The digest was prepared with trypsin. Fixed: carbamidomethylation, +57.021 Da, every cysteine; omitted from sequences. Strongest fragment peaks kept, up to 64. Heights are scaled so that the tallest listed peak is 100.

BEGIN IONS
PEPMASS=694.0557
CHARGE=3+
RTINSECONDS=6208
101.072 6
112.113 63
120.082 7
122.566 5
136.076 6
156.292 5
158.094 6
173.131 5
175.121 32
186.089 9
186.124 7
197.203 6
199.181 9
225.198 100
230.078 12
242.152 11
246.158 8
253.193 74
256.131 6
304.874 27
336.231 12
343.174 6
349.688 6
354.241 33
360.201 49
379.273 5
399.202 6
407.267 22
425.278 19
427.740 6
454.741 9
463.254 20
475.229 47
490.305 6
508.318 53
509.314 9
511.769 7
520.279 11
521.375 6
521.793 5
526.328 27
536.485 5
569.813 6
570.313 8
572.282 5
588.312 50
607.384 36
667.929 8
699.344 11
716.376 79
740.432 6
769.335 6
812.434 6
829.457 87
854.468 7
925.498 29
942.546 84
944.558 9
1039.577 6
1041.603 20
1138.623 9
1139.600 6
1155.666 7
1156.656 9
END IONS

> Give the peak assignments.
y1+ = 175.121 | y2+ = 246.158 | y3+ = 360.201 | y4+ = 475.229 | y5+ = 588.312 | y6+ = 716.376 | y7+ = 829.457 | y8+ = 942.546 | b11+ = 1138.623 | y1-NH3+ = 158.094 | y3-NH3+ = 343.174 | y6-NH3+ = 699.344 | y6-H2O++ = 349.688 | y7-NH3+ = 812.434 | y8-NH3++ = 463.254 | a2+ = 199.181 | int(NA) = 186.089 | int(DN) = 230.078 | int(LQ) = 242.152 | immonium Q = 101.072

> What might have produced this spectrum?
#1 IISATLENAQPILQIDNAR [confident, 99%]

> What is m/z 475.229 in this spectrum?
The signal at m/z 475.229 corresponds to y4+, namely the last 4 residues (DNAR), charge 1+.

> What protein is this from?
Keratin 16 (KRT16, G1T4R6, Oryctolagus cuniculus), residues 174 to 192.